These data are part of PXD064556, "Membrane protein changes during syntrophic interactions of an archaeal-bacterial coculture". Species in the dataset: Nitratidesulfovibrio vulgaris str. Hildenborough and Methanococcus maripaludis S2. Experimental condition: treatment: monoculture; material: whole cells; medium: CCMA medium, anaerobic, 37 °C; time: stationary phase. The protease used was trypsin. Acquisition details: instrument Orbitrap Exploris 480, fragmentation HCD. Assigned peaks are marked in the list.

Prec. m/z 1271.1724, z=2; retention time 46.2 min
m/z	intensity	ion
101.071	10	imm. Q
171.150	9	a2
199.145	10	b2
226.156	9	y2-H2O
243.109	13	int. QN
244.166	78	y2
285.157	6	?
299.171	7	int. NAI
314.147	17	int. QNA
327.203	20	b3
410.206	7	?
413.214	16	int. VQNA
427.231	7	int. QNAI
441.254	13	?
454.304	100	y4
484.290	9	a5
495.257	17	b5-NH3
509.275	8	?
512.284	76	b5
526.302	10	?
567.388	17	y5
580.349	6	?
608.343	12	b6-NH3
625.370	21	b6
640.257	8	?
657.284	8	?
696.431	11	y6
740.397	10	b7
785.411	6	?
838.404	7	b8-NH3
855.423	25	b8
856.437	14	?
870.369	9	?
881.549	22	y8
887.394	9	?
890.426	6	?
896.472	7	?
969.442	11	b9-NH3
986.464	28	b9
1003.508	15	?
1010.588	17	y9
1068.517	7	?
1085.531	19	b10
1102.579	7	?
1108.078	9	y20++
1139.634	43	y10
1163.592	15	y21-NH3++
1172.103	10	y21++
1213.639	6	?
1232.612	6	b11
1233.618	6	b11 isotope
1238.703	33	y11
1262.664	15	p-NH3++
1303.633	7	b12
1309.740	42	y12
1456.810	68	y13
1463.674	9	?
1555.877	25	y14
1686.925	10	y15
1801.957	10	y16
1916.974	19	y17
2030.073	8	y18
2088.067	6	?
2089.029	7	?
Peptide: VVQNAIDDMVFAVEEGKEIPLPK [near certain, 99%]
Modified residues: none
Molecular formula: C114H185N27O36S
Theoretical neutral mass: 2540.3196 Da
Explained intensity: 84%
Protein: F420-dependent methylenetetrahydromethanopterin dehydrogenase (mtd, Q6M099)
Location: 152-174
Taxon: Methanococcus maripaludis
Precursor neutral mass: 2540.330 Da
Order taken from the database: N4-A5, G16-K17, P20-L21, P22-K23